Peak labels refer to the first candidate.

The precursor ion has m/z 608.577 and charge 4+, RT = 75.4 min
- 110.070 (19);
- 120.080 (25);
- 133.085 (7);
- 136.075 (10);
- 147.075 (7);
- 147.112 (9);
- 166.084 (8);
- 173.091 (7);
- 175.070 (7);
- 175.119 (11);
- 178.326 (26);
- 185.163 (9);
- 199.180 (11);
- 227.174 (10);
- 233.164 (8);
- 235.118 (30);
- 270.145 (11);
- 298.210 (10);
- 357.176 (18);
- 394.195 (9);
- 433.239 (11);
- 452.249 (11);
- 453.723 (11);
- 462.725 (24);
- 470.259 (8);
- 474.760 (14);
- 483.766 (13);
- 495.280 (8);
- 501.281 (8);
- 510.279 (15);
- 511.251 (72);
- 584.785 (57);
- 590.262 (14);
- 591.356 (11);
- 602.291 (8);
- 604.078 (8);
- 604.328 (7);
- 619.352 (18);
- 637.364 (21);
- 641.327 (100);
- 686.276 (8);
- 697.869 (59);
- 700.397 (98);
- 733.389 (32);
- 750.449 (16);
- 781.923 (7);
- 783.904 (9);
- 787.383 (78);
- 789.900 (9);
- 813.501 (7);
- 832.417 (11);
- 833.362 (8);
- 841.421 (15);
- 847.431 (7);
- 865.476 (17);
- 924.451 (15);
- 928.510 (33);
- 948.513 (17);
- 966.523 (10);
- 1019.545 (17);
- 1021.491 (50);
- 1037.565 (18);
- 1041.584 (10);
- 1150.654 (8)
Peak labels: 175.119 y1, 787.383 y7, 394.195 y7++, 924.451 y8, 462.725 y8++, 1021.491 y9, 511.251 y9++, 584.785 y10++, 641.327 y11++, 697.869 y12++, 733.389 y13++, 783.904 y14++, 841.421 y15++, 637.364 b6, 750.449 b7, 865.476 b8, 433.239 b8++, 966.523 b9, 483.766 b9++, 1037.565 b10, 1150.654 b11, 928.510 b17++, 453.723 y8-H2O++, 832.417 y15-H2O++, 948.513 b9-H2O, 474.760 b9-H2O++, 1019.545 b10-H2O, 510.279 b10-H2O++, 185.163 a2, 604.078 p-H2O++++, 173.091 int TA, 199.180 int IL-CO, 227.174 int IL, 235.118 int PH, 298.210 int AIL, 110.070 H immonium, 120.080 F immonium, 604.328 p-H2O++++ 13C
First choice: LVHTSVIDTAILFPHPNGGTWR, near certain, 99%
Chemical formula: C112H171N31O30; Theoretical neutral mass: 2430.2808 Da; Matched intensity: 72%; Observed mass: 2430.279 Da

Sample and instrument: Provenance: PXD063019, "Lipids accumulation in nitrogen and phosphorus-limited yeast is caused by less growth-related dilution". Organisms in this study: Yarrowia lipolytica and Rhodotorula toruloides. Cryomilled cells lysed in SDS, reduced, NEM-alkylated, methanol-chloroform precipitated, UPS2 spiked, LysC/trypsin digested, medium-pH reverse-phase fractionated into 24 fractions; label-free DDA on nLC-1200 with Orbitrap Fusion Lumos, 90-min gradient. Sample details: strain: IFO0880; material: cells; method: label-free data-dependent acquisition, Orbitrap Fusion Lumos. Peptides were generated by digestion with trypsin. These are HCD spectra.